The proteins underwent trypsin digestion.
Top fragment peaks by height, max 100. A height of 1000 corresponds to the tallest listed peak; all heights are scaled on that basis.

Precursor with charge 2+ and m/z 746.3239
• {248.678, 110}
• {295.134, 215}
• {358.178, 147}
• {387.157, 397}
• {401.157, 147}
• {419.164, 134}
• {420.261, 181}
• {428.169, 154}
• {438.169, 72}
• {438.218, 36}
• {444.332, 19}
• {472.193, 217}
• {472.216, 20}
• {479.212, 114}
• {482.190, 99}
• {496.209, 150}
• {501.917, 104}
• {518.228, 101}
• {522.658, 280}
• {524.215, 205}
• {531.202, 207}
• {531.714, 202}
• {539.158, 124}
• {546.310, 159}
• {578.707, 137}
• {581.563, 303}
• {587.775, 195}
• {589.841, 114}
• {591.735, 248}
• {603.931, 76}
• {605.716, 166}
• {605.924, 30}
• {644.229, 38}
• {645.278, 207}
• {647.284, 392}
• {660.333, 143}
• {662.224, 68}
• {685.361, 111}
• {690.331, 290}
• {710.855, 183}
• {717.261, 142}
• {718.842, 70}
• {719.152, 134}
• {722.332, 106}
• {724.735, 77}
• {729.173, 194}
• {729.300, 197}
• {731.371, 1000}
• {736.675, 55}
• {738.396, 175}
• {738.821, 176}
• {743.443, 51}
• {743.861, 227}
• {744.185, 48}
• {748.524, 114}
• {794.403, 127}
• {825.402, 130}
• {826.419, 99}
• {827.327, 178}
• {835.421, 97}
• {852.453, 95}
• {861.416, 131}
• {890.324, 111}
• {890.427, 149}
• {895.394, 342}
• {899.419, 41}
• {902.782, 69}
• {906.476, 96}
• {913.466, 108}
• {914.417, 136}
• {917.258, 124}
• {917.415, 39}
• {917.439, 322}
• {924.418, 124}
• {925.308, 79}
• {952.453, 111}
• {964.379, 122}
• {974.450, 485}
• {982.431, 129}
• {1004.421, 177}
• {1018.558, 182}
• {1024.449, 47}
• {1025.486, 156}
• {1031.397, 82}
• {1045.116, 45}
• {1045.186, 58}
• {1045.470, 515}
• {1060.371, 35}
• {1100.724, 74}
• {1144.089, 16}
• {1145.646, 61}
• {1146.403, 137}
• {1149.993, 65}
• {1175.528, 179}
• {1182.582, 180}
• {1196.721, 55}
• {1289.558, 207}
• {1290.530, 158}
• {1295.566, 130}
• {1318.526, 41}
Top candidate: MADEAGGEADQELR, probability 0.99
Modifications: none; Molecular formula: C58H94N18O26S; Precursor mass error: +1.7 ppm; Cleavages seen: 7 of 13; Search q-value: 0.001; Observed mass: 1490.633 Da; Order taken from the database: M1-A2, G7-E8, D10-R14
What each peak is: 479.212 y9-NH3++, 587.775 y11++, 645.278 y12++, 660.333 y5+, 731.371 y6+, 899.419 y8-H2O+, 917.439 y8+, 974.450 y9+, 1045.470 y10+, 1289.558 y12+